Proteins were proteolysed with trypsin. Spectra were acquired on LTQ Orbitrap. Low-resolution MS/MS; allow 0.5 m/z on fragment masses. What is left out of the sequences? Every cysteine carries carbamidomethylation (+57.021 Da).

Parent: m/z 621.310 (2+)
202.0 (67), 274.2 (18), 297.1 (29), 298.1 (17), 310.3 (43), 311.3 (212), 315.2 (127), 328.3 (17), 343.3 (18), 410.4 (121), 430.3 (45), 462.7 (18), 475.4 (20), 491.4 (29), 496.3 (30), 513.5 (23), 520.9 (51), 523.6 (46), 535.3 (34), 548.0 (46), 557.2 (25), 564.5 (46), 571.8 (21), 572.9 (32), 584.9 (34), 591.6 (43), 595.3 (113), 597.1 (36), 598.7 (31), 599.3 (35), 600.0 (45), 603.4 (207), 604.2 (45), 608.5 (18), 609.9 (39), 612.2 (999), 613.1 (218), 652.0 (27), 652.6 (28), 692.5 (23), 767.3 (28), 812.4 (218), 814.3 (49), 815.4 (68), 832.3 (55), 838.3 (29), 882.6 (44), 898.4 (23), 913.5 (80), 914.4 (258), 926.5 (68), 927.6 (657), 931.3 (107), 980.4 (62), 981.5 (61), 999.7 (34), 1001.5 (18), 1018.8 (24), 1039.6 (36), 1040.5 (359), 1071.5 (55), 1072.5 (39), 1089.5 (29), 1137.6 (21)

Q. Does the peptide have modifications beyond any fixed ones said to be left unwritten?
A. Yes. The peptide carries the following: a heavy SILAC label on K11.

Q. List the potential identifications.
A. NSLDCEIVSAK[+6.0201] (99%)

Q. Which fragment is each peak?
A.
202.0,b2
297.1,b3-H2O
311.3,y3
315.2,b3
410.4,y4
430.3,b4
520.9,y9^2
612.2,parent-H2O^2
812.4,y7
814.3,b7-H2O
815.4,b7-NH3
832.3,b7
913.5,b8-H2O
914.4,b8-NH3
927.6,y8
931.3,b8
1001.5,b9-NH3
1040.5,y9
1071.5,b10-H2O
1089.5,b10

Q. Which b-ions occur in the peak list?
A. b2, b3, b4, b7, b8 and b10.

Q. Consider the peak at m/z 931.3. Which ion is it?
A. That peak, m/z 931.3, is b8: the first 8 residues (NSLDCEIV), charge 1+.